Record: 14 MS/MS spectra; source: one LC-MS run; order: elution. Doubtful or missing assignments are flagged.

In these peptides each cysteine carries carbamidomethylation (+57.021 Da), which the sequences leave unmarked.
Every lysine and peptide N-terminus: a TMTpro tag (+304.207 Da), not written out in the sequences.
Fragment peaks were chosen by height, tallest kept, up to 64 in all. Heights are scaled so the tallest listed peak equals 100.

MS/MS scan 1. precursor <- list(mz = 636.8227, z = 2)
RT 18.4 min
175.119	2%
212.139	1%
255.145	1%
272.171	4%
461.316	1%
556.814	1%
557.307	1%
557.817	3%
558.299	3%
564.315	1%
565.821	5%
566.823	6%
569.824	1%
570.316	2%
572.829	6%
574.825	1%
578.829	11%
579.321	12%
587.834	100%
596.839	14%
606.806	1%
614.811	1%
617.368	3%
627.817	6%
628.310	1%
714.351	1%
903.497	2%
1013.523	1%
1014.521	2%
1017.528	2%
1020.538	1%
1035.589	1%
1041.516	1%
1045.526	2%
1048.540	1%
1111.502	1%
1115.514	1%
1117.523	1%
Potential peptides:
1. RS[Phospho]SGAGTPR (75%)
2. RSS[Phospho]GAGTPR (20%)
Fragment ions, assuming the first: y1+ (175.12) | y2-NH3+ (255.15) | y2+ (272.17) | b1+ (461.32) | y6+ (558.30) | precursor-H3PO4++ (587.83) | b3-H3PO4+ (617.37) | precursor-H2O++ (627.82) | b2+ (628.31) | y8-H3PO4+ (714.35) | b7-H3PO4+ (903.50)

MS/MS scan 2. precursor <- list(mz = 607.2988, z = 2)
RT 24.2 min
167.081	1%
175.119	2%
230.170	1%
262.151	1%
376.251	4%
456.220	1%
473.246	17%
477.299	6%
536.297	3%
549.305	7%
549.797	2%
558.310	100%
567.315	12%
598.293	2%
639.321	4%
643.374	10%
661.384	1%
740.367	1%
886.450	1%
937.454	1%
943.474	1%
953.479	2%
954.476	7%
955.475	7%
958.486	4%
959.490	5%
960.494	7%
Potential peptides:
1. ATPS[Phospho]PNSR (99%)
Fragment ions: y1+ (175.12) | y2+ (262.15) | b1+ (376.25) | y4-NH3+ (456.22) | y4+ (473.25) | b2+ (477.30) | precursor-H3PO4++ (558.31) | precursor-H2O++ (598.29) | y6-H3PO4+ (639.32) | b4-H3PO4+ (643.37) | y7-H3PO4+ (740.37)

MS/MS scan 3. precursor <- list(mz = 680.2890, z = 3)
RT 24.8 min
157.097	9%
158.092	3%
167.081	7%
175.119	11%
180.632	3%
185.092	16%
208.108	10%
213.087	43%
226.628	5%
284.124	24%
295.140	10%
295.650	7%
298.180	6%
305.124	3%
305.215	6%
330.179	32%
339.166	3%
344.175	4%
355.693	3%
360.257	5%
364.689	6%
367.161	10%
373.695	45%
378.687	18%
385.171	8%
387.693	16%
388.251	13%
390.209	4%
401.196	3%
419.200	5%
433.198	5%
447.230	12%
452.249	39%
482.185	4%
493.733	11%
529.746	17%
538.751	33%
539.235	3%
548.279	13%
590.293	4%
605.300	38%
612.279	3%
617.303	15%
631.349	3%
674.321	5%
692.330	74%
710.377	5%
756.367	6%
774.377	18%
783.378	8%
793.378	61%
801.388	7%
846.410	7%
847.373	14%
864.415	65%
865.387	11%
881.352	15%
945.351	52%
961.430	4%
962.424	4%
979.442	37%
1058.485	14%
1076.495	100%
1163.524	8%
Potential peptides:
1. M[Oxidation]CS[Phospho]PSPDATSGTGSQR (98%)
Fragment ions: internal PS-CO (157.10) | y1-NH3+ (158.09) | internal PS-H2O (167.08) | y1+ (175.12) | internal PS (185.09) | internal PD (213.09) | internal PDA (284.12) | whole tag (305.22) | internal PDAT (385.17) | y3+ (390.21) | y4+ (447.23) | b1+ (452.25) | y11-H2O++ (529.75) | y11++ (538.75) | y5+ (548.28) | y6+ (605.30) | b2+ (612.28) | y7-H2O+ (674.32) | y7+ (692.33) | y8+ (793.38) | y9-H2O+ (846.41) | y9+ (864.42) | b5-H3PO4+ (865.39) | b5-H2O+ (945.35) | y10-H2O+ (961.43) | y10+ (979.44) | y11-H2O+ (1058.49) | y11+ (1076.50) | y12+ (1163.52)

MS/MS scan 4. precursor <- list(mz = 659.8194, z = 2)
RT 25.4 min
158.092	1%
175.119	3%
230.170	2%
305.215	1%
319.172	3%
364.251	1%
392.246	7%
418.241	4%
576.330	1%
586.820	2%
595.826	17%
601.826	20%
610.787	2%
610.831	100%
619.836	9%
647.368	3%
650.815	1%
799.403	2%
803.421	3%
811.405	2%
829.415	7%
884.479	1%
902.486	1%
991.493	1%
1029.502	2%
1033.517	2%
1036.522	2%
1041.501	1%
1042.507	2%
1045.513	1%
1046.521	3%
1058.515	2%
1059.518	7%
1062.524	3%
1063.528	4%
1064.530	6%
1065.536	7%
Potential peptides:
1. SPSASS[Phospho]VGSR (55%)
2. SPSAS[Phospho]SVGSR (40%)
Fragment ions, assuming the first: y1-NH3+ (158.09) | y1+ (175.12) | whole tag (305.22) | y3+ (319.17) | a1+ (364.25) | b1+ (392.25) | y4+ (418.24) | b3+ (576.33) | precursor-H3PO4++ (610.83) | b4+ (647.37) | precursor-H2O++ (650.82) | b6-H3PO4+ (803.42) | y9-H3PO4+ (829.42) | b7-H3PO4+ (902.49)

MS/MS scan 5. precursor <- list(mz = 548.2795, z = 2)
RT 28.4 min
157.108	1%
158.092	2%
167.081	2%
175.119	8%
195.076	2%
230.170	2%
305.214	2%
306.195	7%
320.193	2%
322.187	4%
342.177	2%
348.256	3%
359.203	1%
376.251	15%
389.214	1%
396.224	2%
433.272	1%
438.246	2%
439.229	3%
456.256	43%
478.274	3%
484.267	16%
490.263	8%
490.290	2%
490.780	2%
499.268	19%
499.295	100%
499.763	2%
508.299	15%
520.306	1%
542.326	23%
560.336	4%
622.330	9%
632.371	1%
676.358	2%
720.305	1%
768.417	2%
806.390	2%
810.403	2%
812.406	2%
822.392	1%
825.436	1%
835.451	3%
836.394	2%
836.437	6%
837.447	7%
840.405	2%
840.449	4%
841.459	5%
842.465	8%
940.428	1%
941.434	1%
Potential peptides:
1. APS[Phospho]PPSR (99%)
Fragment ions: y1-H2O+ (157.11) | y1-NH3+ (158.09) | y1+ (175.12) | whole tag (305.21) | y3-NH3+ (342.18) | a1+ (348.26) | y3+ (359.20) | b1+ (376.25) | y4-H2O+ (438.25) | y4-NH3+ (439.23) | y4+ (456.26) | precursor-H3PO4++ (499.30) | b3-H3PO4+ (542.33) | y6-H3PO4+ (622.33) | y6+ (720.31)

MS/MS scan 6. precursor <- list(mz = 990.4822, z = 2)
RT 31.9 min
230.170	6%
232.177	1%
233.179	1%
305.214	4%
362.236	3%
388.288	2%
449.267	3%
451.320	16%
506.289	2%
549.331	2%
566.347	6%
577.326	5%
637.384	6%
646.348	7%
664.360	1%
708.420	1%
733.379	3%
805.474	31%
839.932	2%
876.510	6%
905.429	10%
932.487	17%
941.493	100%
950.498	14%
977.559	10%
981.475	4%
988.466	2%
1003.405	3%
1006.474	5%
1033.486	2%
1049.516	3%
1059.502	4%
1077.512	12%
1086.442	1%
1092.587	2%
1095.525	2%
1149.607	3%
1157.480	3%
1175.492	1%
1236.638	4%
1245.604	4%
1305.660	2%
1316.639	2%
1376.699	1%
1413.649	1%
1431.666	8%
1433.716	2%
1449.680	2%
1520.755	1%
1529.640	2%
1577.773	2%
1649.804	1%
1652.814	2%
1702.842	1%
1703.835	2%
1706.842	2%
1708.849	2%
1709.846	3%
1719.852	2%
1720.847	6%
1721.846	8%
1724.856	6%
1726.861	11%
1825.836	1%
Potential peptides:
1. GSGAS[Phospho]SGDTAPAADK (60%)
2. GSGASS[Phospho]GDTAPAADK (35%)
Fragment ions, assuming the first: whole tag (305.21) | b1+ (362.24) | b2+ (449.27) | y1+ (451.32) | b3+ (506.29) | a4+ (549.33) | y2+ (566.35) | b4+ (577.33) | y3+ (637.38) | b5-H3PO4+ (646.35) | y4+ (708.42) | b6-H3PO4+ (733.38) | y5+ (805.47) | y6+ (876.51) | b8-H3PO4+ (905.43) | precursor-H3PO4++ (941.49) | y7+ (977.56) | precursor-H2O++ (981.48) | b8+ (1003.41) | b9-H3PO4+ (1006.47) | b10-H3PO4+ (1077.51) | b9-H2O+ (1086.44) | y8+ (1092.59) | y9+ (1149.61) | b10-H2O+ (1157.48) | b10+ (1175.49) | y10+ (1236.64) | b12-H3PO4+ (1245.60) | y11-H3PO4+ (1305.66) | b13-H3PO4+ (1316.64) | y12-H3PO4+ (1376.70) | b14-H3PO4+ (1431.67) | y13-H3PO4+ (1433.72) | y14-H3PO4+ (1520.76) | b14+ (1529.64)

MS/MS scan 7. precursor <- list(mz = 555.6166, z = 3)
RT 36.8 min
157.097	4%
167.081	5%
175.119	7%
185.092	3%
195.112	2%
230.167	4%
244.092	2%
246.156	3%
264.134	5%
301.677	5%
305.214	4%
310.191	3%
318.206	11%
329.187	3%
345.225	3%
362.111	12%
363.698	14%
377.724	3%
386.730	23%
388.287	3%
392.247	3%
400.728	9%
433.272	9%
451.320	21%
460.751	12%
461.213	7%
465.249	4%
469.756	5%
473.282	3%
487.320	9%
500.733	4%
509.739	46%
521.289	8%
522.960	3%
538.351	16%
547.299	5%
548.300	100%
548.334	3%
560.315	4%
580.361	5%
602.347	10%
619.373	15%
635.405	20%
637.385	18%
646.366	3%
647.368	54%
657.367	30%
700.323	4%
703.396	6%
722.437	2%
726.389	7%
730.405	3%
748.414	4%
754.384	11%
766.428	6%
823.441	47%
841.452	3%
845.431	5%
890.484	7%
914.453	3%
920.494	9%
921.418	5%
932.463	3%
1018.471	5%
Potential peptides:
1. QDVPPS[Phospho]PSQVAR (99%)
Fragment ions: internal PS-CO (157.10) | internal PS-H2O (167.08) | y1+ (175.12) | internal PS (185.09) | internal PP (195.11) | y2+ (246.16) | whole tag (305.21) | y6++ (329.19) | y3+ (345.23) | internal PPS[Phospho] (362.11) | y7-H3PO4++ (363.70) | b1+ (433.27) | y9-H3PO4++ (460.75) | y8++ (461.21) | y4+ (473.28) | y9-H2O++ (500.73) | y9++ (509.74) | precursor-H3PO4+++ (522.96) | b2+ (548.30) | y5+ (560.32) | a3+ (619.37) | b3+ (647.37) | y6+ (657.37) | y7-H3PO4+ (726.39) | y8-H3PO4+ (823.44) | y9-H3PO4+ (920.49) | y8+ (921.42) | y9+ (1018.47)

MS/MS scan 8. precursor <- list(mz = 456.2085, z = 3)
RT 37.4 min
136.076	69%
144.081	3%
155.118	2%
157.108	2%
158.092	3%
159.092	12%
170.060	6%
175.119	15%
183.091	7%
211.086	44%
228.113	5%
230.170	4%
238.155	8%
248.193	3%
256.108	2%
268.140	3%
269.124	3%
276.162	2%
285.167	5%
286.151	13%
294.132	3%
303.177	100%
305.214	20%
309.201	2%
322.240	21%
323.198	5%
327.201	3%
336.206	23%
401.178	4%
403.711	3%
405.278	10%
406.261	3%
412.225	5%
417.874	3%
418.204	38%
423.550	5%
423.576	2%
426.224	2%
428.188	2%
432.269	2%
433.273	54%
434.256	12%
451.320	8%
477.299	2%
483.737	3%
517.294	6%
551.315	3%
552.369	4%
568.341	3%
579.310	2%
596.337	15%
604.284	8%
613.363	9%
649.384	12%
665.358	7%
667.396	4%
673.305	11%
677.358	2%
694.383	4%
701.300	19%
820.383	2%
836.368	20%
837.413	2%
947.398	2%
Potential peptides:
1. QYS[Phospho]WDQR (99%)
Fragment ions: immonium Y (136.08) | y1-H2O+ (157.11) | y1-NH3+ (158.09) | immonium W (159.09) | y1+ (175.12) | y2-H2O+ (285.17) | y2-NH3+ (286.15) | y4-NH3++ (294.13) | y2+ (303.18) | whole tag (305.21) | y3-NH3+ (401.18) | a1+ (405.28) | y3+ (418.20) | precursor-H3PO4+++ (423.55) | b1+ (433.27) | a2+ (568.34) | b2-NH3+ (579.31) | b2+ (596.34) | y4+ (604.28) | b3-H3PO4+ (665.36) | y5-H3PO4+ (673.31) | y6-H3PO4+ (836.37)

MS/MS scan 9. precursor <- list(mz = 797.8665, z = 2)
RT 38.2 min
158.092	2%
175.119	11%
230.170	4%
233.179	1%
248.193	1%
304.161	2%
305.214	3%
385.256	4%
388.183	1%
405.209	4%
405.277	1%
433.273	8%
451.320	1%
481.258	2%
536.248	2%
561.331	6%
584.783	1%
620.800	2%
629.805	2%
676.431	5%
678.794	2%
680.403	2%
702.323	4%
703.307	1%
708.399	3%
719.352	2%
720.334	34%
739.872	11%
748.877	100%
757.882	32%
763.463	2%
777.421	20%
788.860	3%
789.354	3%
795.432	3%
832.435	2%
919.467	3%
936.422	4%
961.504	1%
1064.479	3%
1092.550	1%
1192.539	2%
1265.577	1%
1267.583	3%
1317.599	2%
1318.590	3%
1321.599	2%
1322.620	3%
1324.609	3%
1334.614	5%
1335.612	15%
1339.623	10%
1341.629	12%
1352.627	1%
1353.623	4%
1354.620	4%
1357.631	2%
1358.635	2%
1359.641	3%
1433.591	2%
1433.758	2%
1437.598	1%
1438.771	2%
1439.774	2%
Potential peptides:
1. QQFS[Phospho]PSMTER (99%)
Fragment ions: y1-NH3+ (158.09) | y1+ (175.12) | y2+ (304.16) | whole tag (305.21) | y3-NH3+ (388.18) | y3+ (405.21) | a1+ (405.28) | b1+ (433.27) | y4+ (536.25) | b2+ (561.33) | a3+ (680.40) | y6-H2O+ (702.32) | y6-NH3+ (703.31) | b3+ (708.40) | y6+ (720.33) | precursor-H3PO4++ (748.88) | b4-H3PO4+ (777.42) | precursor-H2O++ (788.86) | precursor-NH3++ (789.35) | y8-H3PO4+ (936.42) | b6-H3PO4+ (961.50) | y9-H3PO4+ (1064.48) | b7-H3PO4+ (1092.55)

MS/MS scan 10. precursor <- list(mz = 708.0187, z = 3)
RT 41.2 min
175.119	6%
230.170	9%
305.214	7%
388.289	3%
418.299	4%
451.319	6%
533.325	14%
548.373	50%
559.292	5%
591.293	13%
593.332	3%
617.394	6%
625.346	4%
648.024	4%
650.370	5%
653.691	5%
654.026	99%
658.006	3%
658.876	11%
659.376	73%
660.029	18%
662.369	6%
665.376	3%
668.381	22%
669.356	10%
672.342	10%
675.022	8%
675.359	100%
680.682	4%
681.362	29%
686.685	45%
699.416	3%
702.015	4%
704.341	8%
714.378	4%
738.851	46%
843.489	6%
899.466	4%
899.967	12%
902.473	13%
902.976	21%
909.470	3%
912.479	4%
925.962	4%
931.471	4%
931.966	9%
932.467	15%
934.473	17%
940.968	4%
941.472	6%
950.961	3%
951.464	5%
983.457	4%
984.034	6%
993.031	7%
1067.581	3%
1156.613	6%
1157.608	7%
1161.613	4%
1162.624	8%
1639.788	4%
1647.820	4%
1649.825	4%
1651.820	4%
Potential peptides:
1. LDESM[Oxidation]ERPES[Phospho]PK (99%)
Fragment ions: whole tag (305.21) | b1+ (418.30) | y1+ (451.32) | b2+ (533.33) | y2+ (548.37) | b7++ (591.29) | y3-H3PO4+ (617.39) | b3+ (662.37) | precursor-H3PO4+++ (675.36) | precursor-CH4SO+++ (686.69) | precursor-H2O+++ (702.02) | b9++ (704.34) | b10-H3PO4++ (738.85) | y5-H3PO4+ (843.49) | y5+ (941.47)

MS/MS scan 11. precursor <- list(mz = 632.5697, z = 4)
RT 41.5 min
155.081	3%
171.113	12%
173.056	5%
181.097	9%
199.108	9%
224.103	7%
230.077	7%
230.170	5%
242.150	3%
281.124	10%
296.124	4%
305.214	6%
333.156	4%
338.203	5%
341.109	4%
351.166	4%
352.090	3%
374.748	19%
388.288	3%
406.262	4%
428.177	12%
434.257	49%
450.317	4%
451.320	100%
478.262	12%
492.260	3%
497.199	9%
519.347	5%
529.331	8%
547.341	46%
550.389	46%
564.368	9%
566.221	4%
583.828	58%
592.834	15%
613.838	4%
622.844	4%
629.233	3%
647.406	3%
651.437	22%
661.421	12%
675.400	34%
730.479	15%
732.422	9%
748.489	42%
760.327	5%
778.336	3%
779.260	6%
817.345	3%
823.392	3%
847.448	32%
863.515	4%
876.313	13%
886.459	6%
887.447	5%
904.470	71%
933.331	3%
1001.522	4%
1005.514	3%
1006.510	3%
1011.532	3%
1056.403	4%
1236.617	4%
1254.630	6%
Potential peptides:
1. ELQGDGPPSS[Phospho]PTNDPTVK (85%)
2. ELQGDGPPSSPT[Phospho]NDPTVK (5%)
3. ELQGDGPPS[Phospho]SPTNDPTVK (5%)
Fragment ions, assuming the first: internal GP (155.08) | internal PT-CO (171.11) | internal GD (173.06) | internal PT-H2O (181.10) | internal PT (199.11) | internal ND (230.08) | internal LQ (242.15) | whole tag (305.21) | internal PSS[Phospho] (352.09) | y4++ (374.75) | a1+ (406.26) | internal PTND (428.18) | b1+ (434.26) | y1+ (451.32) | a2+ (519.35) | b2-H2O+ (529.33) | b2+ (547.34) | y2+ (550.39) | y9-H3PO4++ (622.84) | a3+ (647.41) | y3+ (651.44) | b3+ (675.40) | y4-H2O+ (730.48) | b4+ (732.42) | y4+ (748.49) | b5+ (847.45) | y5+ (863.52) | b6-H2O+ (886.46) | b6-NH3+ (887.45) | b6+ (904.47) | b7+ (1001.52) | b10-H3PO4+ (1254.63)

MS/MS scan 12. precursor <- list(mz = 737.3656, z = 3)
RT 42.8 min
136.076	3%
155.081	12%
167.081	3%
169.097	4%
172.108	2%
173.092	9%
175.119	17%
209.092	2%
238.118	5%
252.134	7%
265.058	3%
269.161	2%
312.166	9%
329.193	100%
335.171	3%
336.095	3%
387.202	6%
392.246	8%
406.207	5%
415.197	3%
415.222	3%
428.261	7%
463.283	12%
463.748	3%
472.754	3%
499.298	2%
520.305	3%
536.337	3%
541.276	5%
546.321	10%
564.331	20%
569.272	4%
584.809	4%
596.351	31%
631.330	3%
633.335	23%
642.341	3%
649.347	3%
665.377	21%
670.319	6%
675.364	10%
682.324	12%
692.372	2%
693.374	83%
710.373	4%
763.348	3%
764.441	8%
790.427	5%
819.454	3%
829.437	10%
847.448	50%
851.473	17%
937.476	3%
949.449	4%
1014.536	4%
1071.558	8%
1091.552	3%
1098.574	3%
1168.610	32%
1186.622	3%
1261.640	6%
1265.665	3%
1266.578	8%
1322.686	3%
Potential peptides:
1. SATEPGPPGYSVS[Phospho]PAVPGR (99%)
Fragment ions: immonium Y (136.08) | internal PG (155.08) | internal PA (169.10) | internal AT (173.09) | y1+ (175.12) | internal PGP (252.13) | internal S[Phospho]P (265.06) | y3-NH3+ (312.17) | y3+ (329.19) | internal S[Phospho]PA (336.10) | b1+ (392.25) | internal PGPPG (406.21) | internal PPGY (415.20) | y4+ (428.26) | b2+ (463.28) | y5+ (499.30) | a3+ (536.34) | b3-H2O+ (546.32) | b3+ (564.33) | internal PGPPGY (569.27) | y12-H3PO4++ (584.81) | y6+ (596.35) | y13-H3PO4++ (633.34) | y7-H3PO4+ (665.38) | b4-H2O+ (675.36) | y13++ (682.32) | b4+ (693.37) | y15-H3PO4++ (710.37) | y7+ (763.35) | y8-H3PO4+ (764.44) | b5+ (790.43) | a6+ (819.45) | b6-H2O+ (829.44) | b6+ (847.45) | y9-H3PO4+ (851.47) | y9+ (949.45) | y10-H3PO4+ (1014.54) | y11-H3PO4+ (1071.56) | b9+ (1098.57) | y12-H3PO4+ (1168.61) | b10+ (1261.64) | y13-H3PO4+ (1265.67) | y12+ (1266.58) | y14-H3PO4+ (1322.69)

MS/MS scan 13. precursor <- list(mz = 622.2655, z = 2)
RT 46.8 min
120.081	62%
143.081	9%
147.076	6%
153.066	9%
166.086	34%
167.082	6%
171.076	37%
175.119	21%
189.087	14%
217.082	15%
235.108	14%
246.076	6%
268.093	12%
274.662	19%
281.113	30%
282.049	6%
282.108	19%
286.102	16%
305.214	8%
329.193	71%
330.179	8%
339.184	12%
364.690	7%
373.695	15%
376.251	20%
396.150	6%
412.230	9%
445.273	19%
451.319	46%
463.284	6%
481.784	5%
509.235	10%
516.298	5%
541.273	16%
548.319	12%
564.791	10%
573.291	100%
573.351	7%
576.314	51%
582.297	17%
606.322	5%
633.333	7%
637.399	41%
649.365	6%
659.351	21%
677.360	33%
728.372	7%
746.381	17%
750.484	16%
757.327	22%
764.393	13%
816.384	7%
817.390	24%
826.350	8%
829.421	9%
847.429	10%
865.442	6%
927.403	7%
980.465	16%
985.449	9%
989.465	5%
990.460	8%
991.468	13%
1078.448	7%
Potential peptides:
1. AS[Phospho]MTSTDF (95%)
Fragment ions: immonium F (120.08) | y1+ (166.09) | y2+ (281.11) | whole tag (305.21) | b1+ (376.25) | b2-H3PO4+ (445.27) | b3-H3PO4+ (576.31) | b4-H3PO4+ (677.36) | b4-H2O+ (757.33) | b5-H3PO4+ (764.39) | b6-H3PO4+ (865.44) | b7-H3PO4+ (980.47) | b7+ (1078.45)

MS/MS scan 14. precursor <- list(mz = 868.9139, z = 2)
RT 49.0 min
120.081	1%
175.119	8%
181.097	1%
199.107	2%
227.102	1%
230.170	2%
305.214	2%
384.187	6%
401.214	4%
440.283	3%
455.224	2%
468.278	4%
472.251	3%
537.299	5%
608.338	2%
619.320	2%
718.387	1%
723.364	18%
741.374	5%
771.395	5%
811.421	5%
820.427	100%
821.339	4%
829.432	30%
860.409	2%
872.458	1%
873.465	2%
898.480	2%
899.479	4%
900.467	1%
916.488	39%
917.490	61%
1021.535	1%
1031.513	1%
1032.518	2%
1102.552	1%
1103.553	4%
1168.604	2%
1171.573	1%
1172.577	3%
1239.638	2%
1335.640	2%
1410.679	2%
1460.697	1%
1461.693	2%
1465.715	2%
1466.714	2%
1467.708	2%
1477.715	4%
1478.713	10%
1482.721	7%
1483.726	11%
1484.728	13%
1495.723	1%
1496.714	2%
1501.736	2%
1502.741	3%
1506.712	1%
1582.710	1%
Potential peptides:
1. YS[Phospho]ADPTVFAPER (99%)
Fragment ions: immonium F (120.08) | y1+ (175.12) | internal PT-H2O (181.10) | internal PT (199.11) | internal PE (227.10) | whole tag (305.21) | y3-NH3+ (384.19) | y3+ (401.21) | a1+ (440.28) | y4-NH3+ (455.22) | b1+ (468.28) | y4+ (472.25) | b2-H3PO4+ (537.30) | b3-H3PO4+ (608.34) | y5+ (619.32) | y6+ (718.39) | b4-H3PO4+ (723.36) | b4+ (821.34) | y8-H2O+ (898.48) | y8+ (916.49) | y9+ (1031.51) | y10+ (1102.55) | y11-H3PO4+ (1171.57)

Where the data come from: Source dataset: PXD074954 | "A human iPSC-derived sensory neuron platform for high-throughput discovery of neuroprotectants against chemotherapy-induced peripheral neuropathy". Sampled organism(s): Homo sapiens. Sample details: run type: fraction series; extract: Fe-NTA phosphopeptide enrichment; fraction: 21. The digesting enzyme was trypsin. How were the spectra acquired? On Orbitrap Ascend, using HCD.